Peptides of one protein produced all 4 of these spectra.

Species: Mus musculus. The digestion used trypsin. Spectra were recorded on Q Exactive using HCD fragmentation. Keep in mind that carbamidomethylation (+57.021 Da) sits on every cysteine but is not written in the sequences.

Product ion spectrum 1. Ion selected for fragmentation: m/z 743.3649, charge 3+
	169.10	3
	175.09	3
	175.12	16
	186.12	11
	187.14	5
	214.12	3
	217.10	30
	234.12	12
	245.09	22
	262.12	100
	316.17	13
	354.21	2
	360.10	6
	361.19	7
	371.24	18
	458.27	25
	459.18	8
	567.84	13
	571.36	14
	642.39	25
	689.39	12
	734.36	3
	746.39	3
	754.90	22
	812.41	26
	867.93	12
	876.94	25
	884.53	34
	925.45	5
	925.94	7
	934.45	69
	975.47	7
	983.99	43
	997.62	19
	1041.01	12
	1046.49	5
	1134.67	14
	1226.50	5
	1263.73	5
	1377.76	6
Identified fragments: {"175.12": "y1 +R", "371.24": "y3 +PV", "186.12": "y3++", "458.27": "y4 +S", "571.36": "y5 +L", "642.39": "y6 +A", "884.53": "y7 +K(gg)", "997.62": "y8 +I", "1134.67": "y9 +H", "567.84": "y9++", "1263.73": "y10 +E", "1377.76": "y11 +N", "689.39": "y11++", "754.90": "y12++ +M", "812.41": "y13++ +D", "876.94": "y14++ +E", "934.45": "y15++ +D", "983.99": "y16++ +V", "1041.01": "y17++ +N", "262.12": "b2 +FN", "361.19": "b3 +V", "354.21": "y3-NH3", "746.39": "y12-NH3++", "867.93": "y14-H2O++", "925.45": "y15-H2O++", "925.94": "y15-NH3++", "975.47": "y16-NH3++", "245.09": "b2-NH3", "459.18": "b4-NH3", "234.12": "a2", "214.12": "int(NV)", "360.10": "int(DED)"}
First choice: FNVDEDMNEHIK(gg)ALSPVR, high, 99%

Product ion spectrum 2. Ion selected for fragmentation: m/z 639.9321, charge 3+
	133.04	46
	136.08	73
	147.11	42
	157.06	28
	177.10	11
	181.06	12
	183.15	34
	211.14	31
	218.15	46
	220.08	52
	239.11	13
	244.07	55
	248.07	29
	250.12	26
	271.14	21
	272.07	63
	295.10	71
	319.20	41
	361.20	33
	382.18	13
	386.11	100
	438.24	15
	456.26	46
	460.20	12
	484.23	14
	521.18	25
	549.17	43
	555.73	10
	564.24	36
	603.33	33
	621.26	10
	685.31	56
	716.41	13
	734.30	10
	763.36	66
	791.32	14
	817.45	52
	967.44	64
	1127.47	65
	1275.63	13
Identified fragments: {"147.11": "y1 +K", "218.15": "y2 +A", "319.20": "y3 +T", "456.26": "y4 +H", "603.33": "y5 +F", "763.36": "y6 +C", "382.18": "y6++", "967.44": "y8 +GF", "484.23": "y8++", "1127.47": "y9 +C", "564.24": "y9++", "685.31": "y10++ +K(gg)", "272.07": "b2 +(pyro)-QC", "386.11": "b3 +N", "549.17": "b4 +Y", "791.32": "b5 +K(gg)", "438.24": "y4-H2O", "555.73": "y9-NH3++", "244.07": "a2", "521.18": "a4", "239.11": "int(HT)", "460.20": "int(K(gg)CG)", "133.04": "C(cam) immonium", "136.08": "Y immonium"}
First choice: (pyro)-QCNYK(gg)CGFCFHTAK, high, 99%

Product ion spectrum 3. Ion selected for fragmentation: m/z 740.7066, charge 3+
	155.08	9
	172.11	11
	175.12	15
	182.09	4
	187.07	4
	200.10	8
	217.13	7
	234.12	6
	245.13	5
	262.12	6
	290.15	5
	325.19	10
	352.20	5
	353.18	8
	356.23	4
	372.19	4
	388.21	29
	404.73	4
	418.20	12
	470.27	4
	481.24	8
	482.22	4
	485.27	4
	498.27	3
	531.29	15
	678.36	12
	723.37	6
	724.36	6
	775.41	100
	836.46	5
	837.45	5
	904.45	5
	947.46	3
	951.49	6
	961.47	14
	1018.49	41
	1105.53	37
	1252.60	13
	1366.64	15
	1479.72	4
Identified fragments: {"175.12": "y1 +R", "290.15": "y2 +D", "418.20": "y3 +Q", "531.29": "y4 +L", "678.36": "y5 +F", "775.41": "y6 +P", "388.21": "y6++", "904.45": "y7 +E", "961.47": "y8 +G", "481.24": "y8++", "1018.49": "y9 +G", "1105.53": "y10 +S", "1252.60": "y11 +F", "1366.64": "y12 +N", "1479.72": "y13 +I", "200.10": "b2 +QA", "182.09": "b2-H2O", "352.20": "b4-H2O", "353.18": "b4-NH3", "482.22": "b5-NH3", "723.37": "b6-H2O", "724.36": "b6-NH3", "836.46": "b7-H2O", "837.45": "b7-NH3", "951.49": "b8-NH3", "172.11": "a2", "187.07": "int(GE)", "217.13": "int(PF-CO)", "234.12": "int(NF-CO)", "245.13": "int(PF)", "262.12": "int(NF)", "356.23": "int(K(gg)I)", "372.19": "int(EK(gg))", "470.27": "int(K(gg)IN)", "485.27": "int(LEK(gg))"}
First choice: QAGLEK(gg)INFSGGEPFLQDR, high, 99%

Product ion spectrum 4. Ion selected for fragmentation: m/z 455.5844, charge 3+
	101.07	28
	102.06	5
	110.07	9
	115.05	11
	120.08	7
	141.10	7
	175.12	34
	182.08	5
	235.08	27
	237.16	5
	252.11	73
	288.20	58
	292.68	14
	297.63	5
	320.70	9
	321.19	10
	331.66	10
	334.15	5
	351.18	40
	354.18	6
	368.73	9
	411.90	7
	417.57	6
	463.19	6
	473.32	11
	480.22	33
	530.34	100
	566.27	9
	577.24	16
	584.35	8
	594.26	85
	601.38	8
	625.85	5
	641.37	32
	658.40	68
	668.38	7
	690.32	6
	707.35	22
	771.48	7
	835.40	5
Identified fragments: {"175.12": "y1 +R", "288.20": "y2 +L", "530.34": "y3 +K(gg)", "658.40": "y4 +Q", "771.48": "y5 +L", "625.85": "y9++", "417.57": "y9+++", "252.11": "b2 +NH", "351.18": "b3 +V", "480.22": "b4 +E", "594.26": "b5 +N", "297.63": "b5++", "707.35": "b6 +L", "354.18": "b6++", "835.40": "b7 +Q", "641.37": "y4-NH3", "321.19": "y4-NH3++", "235.08": "b2-NH3", "334.15": "b3-NH3", "463.19": "b4-NH3", "577.24": "b5-NH3", "690.32": "b6-NH3", "566.27": "a5", "101.07": "Q immonium", "102.06": "E immonium", "110.07": "H immonium"}
First choice: NHVENLQK(gg)LR, high, 99%

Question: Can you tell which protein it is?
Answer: S-adenosylmethionine-dependent nucleotide dehydratase RSAD2 (Rsad2, Q8CBB9).

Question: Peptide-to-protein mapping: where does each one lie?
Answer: QCNYKCGFCFHTAK (83-96), QAGLEKINFSGGEPFLQDR (115-133), NHVENLQKLR (200-209), FNVDEDMNEHIKALSPVR (228-245).

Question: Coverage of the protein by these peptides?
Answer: 61 of 362 residues, which is 17%.